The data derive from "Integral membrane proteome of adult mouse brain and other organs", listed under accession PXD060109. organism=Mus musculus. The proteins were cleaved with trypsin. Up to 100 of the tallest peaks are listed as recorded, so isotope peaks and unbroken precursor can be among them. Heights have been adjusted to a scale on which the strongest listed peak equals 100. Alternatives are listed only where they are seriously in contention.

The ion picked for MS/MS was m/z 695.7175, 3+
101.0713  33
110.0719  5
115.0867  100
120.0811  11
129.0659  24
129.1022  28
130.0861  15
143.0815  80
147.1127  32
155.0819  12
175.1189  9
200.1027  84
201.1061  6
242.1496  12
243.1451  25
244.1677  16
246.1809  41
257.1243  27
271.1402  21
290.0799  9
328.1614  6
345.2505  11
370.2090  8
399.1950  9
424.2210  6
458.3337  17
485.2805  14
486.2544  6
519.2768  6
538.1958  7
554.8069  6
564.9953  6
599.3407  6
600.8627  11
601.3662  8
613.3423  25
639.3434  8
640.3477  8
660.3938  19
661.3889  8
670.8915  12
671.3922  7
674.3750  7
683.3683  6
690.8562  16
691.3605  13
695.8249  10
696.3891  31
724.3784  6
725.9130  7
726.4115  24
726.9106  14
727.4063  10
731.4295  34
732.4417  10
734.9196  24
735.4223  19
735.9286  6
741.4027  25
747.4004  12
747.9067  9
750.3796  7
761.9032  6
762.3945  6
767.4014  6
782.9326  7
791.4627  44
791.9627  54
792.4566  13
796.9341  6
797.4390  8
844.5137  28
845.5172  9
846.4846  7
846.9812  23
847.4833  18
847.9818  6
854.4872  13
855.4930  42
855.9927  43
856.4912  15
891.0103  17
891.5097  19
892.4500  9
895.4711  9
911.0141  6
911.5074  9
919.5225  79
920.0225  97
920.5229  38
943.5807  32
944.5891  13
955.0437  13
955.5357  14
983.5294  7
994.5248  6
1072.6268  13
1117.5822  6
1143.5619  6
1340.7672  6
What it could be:
1. AAGAQIQGMK(cam)EVLASDLVVK (very low)
2. AAGAQIQGM(cam)KEVLASDLVVK (very low)
The fragments leave the site open.
Ion assignments for the first candidate:
147.11,y1
246.18,y2
345.25,y3
458.33,y4
660.39,y6
731.43,y7
844.51,y8
943.58,y9
1072.63,y10
143.08,b2
200.10,b3
271.14,b4
399.20,b5
129.10,y1-H2O
130.09,y1-NH3
115.09,a2
243.15,a4
257.12,internal-GAQ
328.16,internal-AGAQ
370.21,internal-QIQ
101.07,Q immonium
201.11,b3 13C
845.52,y8 13C
944.59,y9 13C